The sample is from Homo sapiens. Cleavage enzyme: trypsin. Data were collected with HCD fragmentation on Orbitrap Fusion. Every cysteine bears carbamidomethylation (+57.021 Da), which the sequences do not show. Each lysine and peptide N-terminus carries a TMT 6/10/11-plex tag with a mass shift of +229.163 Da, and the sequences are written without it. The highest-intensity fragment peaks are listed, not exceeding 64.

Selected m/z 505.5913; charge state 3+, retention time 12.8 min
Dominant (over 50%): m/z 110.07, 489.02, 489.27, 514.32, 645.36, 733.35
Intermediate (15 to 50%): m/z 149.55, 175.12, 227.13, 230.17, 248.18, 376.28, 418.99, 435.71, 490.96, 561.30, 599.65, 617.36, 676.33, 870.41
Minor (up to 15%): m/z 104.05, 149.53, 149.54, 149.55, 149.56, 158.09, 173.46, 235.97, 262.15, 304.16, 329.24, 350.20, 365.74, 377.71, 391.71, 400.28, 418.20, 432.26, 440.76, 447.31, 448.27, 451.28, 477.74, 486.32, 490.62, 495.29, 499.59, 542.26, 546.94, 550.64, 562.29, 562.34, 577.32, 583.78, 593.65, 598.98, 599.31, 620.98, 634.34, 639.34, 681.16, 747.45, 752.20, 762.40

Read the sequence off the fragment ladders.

At charge 3+, a precursor m/z of 505.5913 gives a neutral mass of 1513.752 Da.

y series, C-terminal residue first, counted from water plus a proton (19.018):
y1 175.12: +156.10 = R
y? 432.26: +257.14 = a gap, perhaps R + T
y? 561.30: +129.04 = E
y? 676.33: +115.03 = D
y? 733.35: +57.02 = G
y? 870.41: +137.06 = H
Difference between MH+ and the last y ion: 644.35 = a gap of unknown composition

The b-ion series, read from the N-terminus, with a start of 1.007 (one proton):
b1 329.24: +328.23 = V with the terminal +229.16
b2 400.28: +71.04 = A
b3 514.32: +114.04 = N
b4 645.36: +131.04 = M

Reading, N- to C-terminus: VANMHGDE[257.14]R (unresolved stretches are given as masses).

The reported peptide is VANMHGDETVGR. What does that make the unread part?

The gap of 257.14 is TVG, calculated 257.138.
Peptide mass: 1513.751 Da (calculated).

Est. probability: 0.99
Peak assignments: 104.05 M immonium, 110.07 H immonium, 158.09 y1-NH3, 175.12 y1, 230.17 tag ion, 329.24 b1, 391.71 b5++, 400.28 b2, 432.26 y4, 435.71 y8++, 477.74 b7++, 486.32 a3, 499.59 parent-H2O+++, 514.32 b3, 542.26 b8++, 561.30 y5, 583.78 b9-H2O++, 617.36 a4, 645.36 b4, 676.33 y6, 733.35 y7, 870.41 y8